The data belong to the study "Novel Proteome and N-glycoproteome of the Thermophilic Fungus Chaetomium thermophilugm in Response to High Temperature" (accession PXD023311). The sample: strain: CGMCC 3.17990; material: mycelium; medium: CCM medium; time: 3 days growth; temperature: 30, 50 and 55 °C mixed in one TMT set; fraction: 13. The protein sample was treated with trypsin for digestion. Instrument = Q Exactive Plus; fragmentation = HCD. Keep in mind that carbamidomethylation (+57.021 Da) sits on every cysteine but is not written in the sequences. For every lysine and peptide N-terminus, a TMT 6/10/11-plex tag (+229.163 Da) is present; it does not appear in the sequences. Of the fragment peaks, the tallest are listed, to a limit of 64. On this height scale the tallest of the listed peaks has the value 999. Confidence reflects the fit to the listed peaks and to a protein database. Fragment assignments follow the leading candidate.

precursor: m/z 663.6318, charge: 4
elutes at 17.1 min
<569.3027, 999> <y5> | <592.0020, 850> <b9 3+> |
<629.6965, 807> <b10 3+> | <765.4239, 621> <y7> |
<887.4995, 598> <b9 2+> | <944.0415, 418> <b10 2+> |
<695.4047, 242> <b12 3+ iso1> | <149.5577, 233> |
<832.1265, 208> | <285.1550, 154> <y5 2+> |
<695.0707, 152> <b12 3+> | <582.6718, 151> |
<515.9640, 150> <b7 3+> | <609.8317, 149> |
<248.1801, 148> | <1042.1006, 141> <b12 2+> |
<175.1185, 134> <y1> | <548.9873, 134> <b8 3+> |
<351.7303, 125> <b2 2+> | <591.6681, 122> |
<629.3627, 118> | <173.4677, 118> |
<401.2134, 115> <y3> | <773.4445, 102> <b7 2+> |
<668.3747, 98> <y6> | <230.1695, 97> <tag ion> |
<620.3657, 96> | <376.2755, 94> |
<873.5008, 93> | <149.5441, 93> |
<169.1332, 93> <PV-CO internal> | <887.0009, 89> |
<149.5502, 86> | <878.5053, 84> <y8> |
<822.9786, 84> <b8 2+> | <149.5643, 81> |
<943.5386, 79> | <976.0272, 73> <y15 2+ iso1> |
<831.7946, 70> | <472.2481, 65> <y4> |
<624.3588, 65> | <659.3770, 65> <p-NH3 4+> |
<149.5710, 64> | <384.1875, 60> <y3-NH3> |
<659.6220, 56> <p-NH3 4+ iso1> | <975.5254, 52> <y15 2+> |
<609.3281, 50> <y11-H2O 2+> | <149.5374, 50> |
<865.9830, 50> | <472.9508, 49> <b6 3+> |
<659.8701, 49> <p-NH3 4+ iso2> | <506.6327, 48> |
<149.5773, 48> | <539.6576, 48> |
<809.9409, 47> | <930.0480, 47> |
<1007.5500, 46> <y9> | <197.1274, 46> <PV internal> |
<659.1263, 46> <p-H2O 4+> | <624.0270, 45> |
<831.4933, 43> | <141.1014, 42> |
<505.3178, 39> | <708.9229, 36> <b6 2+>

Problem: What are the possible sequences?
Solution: KDNNKEEVELPVPAPER
Match confidence: 90%